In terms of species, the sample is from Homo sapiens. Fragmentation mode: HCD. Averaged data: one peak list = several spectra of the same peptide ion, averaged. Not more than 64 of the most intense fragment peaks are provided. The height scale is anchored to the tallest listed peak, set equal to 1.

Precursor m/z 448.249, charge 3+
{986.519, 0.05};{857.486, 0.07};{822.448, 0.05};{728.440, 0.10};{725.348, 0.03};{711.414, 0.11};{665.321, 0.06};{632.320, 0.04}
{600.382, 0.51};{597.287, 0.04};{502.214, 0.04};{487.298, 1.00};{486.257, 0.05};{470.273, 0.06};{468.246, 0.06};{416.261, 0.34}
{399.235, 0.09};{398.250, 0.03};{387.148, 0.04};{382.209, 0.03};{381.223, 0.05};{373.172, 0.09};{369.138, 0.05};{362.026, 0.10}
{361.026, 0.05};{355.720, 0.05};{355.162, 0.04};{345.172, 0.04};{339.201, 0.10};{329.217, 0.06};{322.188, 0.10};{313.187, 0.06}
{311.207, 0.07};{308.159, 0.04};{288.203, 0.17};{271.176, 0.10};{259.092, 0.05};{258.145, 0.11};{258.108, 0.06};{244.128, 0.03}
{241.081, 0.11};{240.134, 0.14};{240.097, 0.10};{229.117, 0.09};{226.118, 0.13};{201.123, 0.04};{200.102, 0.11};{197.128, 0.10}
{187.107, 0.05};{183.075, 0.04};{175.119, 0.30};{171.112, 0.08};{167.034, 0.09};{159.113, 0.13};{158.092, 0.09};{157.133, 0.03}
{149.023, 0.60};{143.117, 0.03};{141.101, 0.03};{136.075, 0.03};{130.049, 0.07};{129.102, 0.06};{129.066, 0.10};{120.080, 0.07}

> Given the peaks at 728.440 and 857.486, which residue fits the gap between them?
The step is 129.046; glutamate (E) has residue mass 129.043 and matches it.

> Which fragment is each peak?
- y1, 175.12
- y2, 288.20
- y3, 416.26
- y4, 487.30
- y5, 600.38
- y6, 728.44
- y7, 857.49
- y8, 986.52
- b2, 171.11
- b3, 258.15
- b5, 486.26
- y1-17, 158.09
- y2-17, 271.18
- y3-18, 398.25
- y3-17, 399.24
- y4-17, 470.27
- y6-17, 711.41
- b3-18, 240.13
- b4-18, 339.20
- b5-18, 468.25
- b6-18, 597.29
- b7-18, 725.35
- a2, 143.12
- internal-SV-28, 159.11
- internal-SV, 187.11
- internal-AQ, 200.10
- internal-VE-28, 201.12
- internal-GSV-18, 226.12
- internal-VE, 229.12
- internal-EQ-18, 240.10
- internal-EE-18, 241.08
- internal-GSV, 244.13
- internal-EQ, 258.11
- internal-EE, 259.09
- internal-QLA, 313.19
- internal-EEQ-18, 369.14
- internal-GSVE, 373.17
- internal-EEQ, 387.15

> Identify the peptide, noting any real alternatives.
IGSVEEQLAQLR
Confidence in the match: 0.99
Close rivals: none close

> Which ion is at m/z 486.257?
m/z 486.257 corresponds to b5, i.e. the first 5 residues (IGSVE), charge 1+.

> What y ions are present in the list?
y1, y2, y3, y4, y5, y6, y7 and y8.